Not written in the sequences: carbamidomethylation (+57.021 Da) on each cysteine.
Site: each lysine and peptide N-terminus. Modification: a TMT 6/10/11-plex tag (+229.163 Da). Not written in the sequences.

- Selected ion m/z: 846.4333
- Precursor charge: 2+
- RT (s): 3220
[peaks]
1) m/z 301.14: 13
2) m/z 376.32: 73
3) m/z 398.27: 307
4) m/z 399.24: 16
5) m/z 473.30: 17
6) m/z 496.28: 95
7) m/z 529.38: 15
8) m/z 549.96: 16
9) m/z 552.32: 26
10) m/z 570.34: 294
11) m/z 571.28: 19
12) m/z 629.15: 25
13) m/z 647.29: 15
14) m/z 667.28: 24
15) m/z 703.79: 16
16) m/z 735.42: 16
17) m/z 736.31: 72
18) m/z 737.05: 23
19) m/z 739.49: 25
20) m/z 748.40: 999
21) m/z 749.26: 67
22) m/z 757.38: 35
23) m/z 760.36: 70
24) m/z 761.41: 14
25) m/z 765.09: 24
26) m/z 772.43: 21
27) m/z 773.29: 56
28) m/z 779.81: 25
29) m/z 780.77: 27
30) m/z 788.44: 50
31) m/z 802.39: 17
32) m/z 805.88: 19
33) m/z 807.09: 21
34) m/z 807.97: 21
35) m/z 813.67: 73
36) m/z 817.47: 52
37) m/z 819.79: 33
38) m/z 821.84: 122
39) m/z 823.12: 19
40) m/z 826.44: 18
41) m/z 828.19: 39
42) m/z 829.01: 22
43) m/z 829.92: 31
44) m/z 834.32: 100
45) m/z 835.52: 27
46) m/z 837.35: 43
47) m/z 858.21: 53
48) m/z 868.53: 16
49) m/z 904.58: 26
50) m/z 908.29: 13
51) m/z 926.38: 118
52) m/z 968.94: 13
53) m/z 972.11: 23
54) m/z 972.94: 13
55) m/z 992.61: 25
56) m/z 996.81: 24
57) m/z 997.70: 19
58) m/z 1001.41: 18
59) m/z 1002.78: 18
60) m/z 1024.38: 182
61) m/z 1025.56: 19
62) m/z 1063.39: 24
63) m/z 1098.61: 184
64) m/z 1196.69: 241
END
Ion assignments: {"b2-H3PO4+": 398.27, "y3+": 570.34, "y9+": 1196.69, "y9-H3PO4+": 1098.61, "b8-H3PO4+": 1024.38, "y5+": 834.32, "b2+": 496.28, "y1+": 376.32, "y5-H3PO4+": 736.31, "b6-H3PO4+": 760.36, "y5-NH3+": 817.47, "y5+ isotope": 835.52, "y7-H3PO4+": 904.58, "y3-H2O+": 552.32, "b8-H3PO4+ isotope": 1025.56, "y3+ isotope": 571.28, "b2-H3PO4+ isotope": 399.24, "b6-H3PO4+ isotope": 761.41}
Hits:
1. VS(ph)PPPAPS(ph)PPK [very high, 99%]
Formula: C66[13C]8H122N14[15N]2O24P2 | Taxon: Homo sapiens | Measured neutral mass: 1690.852 Da | Residues the ladder does not order: V1-S2, P3-A6, P7-S8

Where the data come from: The biological material was derived from Homo sapiens. Recorded for this sample: strain: HEK293T; material: cells; extract: phosphopeptide enrichment (Fe-NTA); fraction: 5. Digest: trypsin. Fragmentation by CID; spectra measured on Orbitrap Fusion Lumos. Low-resolution MS/MS; allow 0.5 m/z on fragment masses.